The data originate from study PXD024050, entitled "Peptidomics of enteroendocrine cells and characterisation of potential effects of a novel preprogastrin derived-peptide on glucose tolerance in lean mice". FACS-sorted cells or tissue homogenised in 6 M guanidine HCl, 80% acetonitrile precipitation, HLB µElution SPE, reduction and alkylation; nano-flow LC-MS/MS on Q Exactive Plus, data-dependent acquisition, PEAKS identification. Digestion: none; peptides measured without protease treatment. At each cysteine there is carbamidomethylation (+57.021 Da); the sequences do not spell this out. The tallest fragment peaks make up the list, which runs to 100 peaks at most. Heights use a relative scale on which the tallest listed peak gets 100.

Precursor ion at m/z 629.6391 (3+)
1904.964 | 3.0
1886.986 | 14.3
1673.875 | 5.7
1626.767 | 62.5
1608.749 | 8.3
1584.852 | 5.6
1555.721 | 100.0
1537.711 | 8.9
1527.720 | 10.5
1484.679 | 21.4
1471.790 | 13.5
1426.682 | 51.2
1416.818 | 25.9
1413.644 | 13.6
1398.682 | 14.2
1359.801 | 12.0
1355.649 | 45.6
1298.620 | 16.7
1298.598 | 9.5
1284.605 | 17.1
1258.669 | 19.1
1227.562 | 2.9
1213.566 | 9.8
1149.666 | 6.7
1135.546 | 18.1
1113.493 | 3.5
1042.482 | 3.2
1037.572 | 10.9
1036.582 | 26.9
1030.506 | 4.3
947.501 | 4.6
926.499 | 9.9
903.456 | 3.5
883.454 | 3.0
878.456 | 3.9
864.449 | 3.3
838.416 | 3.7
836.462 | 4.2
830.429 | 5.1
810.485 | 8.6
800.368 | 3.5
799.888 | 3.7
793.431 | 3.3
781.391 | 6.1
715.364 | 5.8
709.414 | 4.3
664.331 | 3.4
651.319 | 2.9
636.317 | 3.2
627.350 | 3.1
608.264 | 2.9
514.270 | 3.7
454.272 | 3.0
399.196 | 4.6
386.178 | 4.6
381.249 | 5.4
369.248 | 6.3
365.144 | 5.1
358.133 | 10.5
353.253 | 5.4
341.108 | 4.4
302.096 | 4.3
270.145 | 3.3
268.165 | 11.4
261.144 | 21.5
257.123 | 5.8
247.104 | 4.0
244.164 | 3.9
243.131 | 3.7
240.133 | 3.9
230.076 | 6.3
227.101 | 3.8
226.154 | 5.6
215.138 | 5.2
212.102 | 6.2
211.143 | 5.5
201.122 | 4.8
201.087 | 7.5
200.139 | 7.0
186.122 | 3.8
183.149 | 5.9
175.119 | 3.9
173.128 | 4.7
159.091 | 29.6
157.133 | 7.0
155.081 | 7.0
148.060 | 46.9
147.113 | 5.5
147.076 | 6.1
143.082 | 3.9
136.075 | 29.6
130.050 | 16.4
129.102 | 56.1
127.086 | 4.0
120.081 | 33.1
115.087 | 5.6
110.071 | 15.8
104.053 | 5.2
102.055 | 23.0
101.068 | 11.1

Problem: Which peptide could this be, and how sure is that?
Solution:
  AAWGKIGGHGAEYGAEALE - probable, 95%
  AAWGKVGGHAAEYGAEALE - unlikely, 5%

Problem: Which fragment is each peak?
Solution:
mz,ion
102.055,imm(E)
110.071,imm(H)
115.087,a2
130.050,y1-H2O
136.075,imm(Y)
143.082,b2
148.060,y1
159.091,imm(W)
186.122,int. GK
201.087,int. AE
243.131,y2-H2O
261.144,y2
386.178,b4
514.270,b5
627.350,b6
878.456,b9
1135.546,b12
1298.620,b13
1355.649,b14
1398.682,a15
1426.682,b15
1484.679,y15-NH3
1527.720,a16
1537.711,b16-H2O
1555.721,b16
1608.749,b17-H2O
1626.767,b17

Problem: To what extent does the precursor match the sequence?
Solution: From the calculated m/z, 629.6392, an error of -0.2 ppm follows.